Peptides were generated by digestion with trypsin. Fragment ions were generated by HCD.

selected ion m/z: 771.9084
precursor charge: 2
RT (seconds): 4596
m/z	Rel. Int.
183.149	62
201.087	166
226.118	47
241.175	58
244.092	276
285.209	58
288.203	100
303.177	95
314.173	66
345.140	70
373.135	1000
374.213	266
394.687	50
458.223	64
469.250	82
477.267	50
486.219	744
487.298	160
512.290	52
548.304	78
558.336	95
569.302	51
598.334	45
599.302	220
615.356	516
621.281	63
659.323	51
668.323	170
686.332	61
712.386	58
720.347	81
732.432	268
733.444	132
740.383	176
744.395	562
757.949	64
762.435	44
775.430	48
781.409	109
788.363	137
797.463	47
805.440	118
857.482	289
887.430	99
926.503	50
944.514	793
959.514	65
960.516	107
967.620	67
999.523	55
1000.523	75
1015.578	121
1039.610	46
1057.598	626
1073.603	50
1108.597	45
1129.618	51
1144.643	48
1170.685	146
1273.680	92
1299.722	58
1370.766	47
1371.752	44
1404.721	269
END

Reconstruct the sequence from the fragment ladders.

Precursor (2+) at m/z 771.9084: neutral mass 1541.802 Da.

Reading the y ions from the C-terminus, with water plus a proton (19.018) as the start:
y2 303.177: +284.159 = a mass that would fit Q + R
y3 374.213: +71.036 = A
y4 487.298: +113.085 = L/I
y5 558.336: +71.038 = A
y6 615.356: +57.020 = G
y7 744.395: +129.039 = E
y8 857.482: +113.087 = L/I
y9 944.514: +87.032 = S
y10 1057.598: +113.084 = L/I
y11 1170.685: +113.087 = L/I
y12 1299.722: +129.037 = E
y13 1370.766: +71.044 = A
What remains between the final y ion and the whole peptide (MH+)? 172.04 = a mass that would fit D + G

b series, read from the N-terminus, beginning at a proton (1.007):
b2 244.092: +243.085 = a mass that would fit D + Q, or E + N, or G + W
b3 373.135: +129.043 = E
b4 486.219: +113.084 = L/I
b5 599.302: +113.083 = L/I
b6 686.332: +87.030 = S

So far the sequence reads [172.04 Da]AELLSLEGALA[284.159 Da], with masses in place of the unread parts. L = Leu or Ile.

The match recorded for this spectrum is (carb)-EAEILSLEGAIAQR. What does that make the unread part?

(carb)-E weighs 172.048, for the gap of 172.04.
QR weighs 284.160, for the gap of 284.159.
Total: 1541.805 Da calculated, 1541.802 Da from the precursor.

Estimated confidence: 0.99
Matched peaks:
ion	m/z
b3	373.135
y9	944.514
b4	486.219
y10	1057.598
y7	744.395
y6	615.356
y8	857.482
b2	244.092
y3	374.213
b5	599.302
b6-18	668.323
internal AE	201.087
y4	487.298
y11	1170.685
b7-18	781.409
y2	303.177
y5	558.336
a3	345.140
internal AEI	314.173
a4	458.223
b6	686.332
y12	1299.722
y9-18	926.503
y13	1370.766
y6-17	598.334